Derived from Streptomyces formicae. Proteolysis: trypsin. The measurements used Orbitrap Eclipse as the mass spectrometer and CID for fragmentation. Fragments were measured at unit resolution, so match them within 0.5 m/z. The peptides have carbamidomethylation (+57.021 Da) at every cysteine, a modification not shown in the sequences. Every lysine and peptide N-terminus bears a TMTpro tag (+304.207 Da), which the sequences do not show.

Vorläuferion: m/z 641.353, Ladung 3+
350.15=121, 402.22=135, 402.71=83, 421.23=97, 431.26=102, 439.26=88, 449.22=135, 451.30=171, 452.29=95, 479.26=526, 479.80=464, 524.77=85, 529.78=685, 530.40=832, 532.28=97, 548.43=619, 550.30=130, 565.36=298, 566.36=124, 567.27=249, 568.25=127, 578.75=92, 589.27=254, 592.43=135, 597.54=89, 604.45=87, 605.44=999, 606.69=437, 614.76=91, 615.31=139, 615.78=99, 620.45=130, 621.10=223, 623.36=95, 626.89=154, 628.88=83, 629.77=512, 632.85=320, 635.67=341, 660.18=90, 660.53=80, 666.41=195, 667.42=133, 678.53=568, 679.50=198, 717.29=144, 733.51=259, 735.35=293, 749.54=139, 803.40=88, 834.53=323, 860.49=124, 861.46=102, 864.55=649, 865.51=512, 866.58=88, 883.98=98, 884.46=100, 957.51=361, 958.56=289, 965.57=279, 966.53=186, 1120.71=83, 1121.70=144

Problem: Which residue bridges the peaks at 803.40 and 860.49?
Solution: A residue mass of 57.02, that of glycine (G), matches the observed gap of 57.09.

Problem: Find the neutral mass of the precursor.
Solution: 1921.037 Da, the result of (m/z minus 1.00728) times 3.

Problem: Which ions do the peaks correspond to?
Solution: y9(2+) = 529.78, b5 = 864.55, b10(2+) or b3 = 678.53, y8(2+) = 479.26, y8 = 957.51, parent-H2O(3+) = 635.67, b2 = 565.36, b6 = 965.57, y4 = 567.27, y5 = 666.41, b6 isotope = 966.53, b4 = 749.54, y6(2+) = 402.22, y4-NH3 = 550.30, b2 isotope = 566.36, y7 = 860.49, b7(2+) = 532.28, y3-H2O = 421.23, y6 = 803.40, y3 = 439.26, b9(2+) = 628.88

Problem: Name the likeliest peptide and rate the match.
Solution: FILADTPGHVQYTR (secure)

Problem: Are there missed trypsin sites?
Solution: No missed sites.

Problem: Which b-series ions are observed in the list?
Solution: b2, b4, b5, b6, b7 and b9.